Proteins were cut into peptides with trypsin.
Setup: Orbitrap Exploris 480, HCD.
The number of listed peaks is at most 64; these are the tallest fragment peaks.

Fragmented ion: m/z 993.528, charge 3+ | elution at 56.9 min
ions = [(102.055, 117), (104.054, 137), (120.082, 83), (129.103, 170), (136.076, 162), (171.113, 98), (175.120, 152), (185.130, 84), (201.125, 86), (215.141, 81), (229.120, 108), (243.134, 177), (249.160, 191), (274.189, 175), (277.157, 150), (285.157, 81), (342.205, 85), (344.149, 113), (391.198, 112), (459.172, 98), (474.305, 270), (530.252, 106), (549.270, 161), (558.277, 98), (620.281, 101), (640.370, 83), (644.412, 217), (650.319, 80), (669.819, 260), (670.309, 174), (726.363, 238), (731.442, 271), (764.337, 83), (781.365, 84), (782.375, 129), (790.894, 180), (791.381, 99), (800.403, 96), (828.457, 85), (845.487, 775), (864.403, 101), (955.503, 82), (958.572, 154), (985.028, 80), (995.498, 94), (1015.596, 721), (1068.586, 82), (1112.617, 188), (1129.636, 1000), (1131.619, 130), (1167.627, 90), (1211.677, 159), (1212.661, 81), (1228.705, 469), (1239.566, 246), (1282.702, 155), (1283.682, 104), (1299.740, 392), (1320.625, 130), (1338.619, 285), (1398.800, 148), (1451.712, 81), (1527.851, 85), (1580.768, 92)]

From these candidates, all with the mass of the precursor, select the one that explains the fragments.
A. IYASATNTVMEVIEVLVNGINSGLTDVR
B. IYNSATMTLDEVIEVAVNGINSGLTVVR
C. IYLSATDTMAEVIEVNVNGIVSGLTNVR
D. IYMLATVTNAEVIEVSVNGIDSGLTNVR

Final answer: B, IYNSATMTLDEVIEVAVNGINSGLTVVR. Number of matched b and y ions: 3 for A, 23 for B, 8 for C and 3 for D.

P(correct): 99%
Assignments: 102.055 immonium E | 104.054 immonium M | 136.076 immonium Y | 171.113 int VA | 175.120 y1 | 201.125 int TV | 215.141 int TL | 229.120 int LD | 243.134 int IE | 249.160 a2 | 274.189 y2 | 277.157 b2 | 285.157 int AVN | 342.205 int EVI | 344.149 int DEV | 391.198 b3 | 474.305 y4 | 549.270 b5 | 644.412 y6 | 650.319 b6 | 731.442 y7 | 764.337 b7-NH3 | 781.365 b7 | 828.457 y8-NH3 | 845.487 y8 | 864.403 b8-H2O | 958.572 y9 | 995.498 b9 | 1015.596 y10 | 1112.617 y11-NH3 | 1129.636 y11 | 1211.677 y12-NH3 | 1228.705 y12 | 1239.566 b11 | 1282.702 y13-NH3 | 1299.740 y13 | 1320.625 b12-H2O | 1338.619 b12 | 1398.800 y14 | 1451.712 b13 | 1527.851 y15 | 1580.768 b14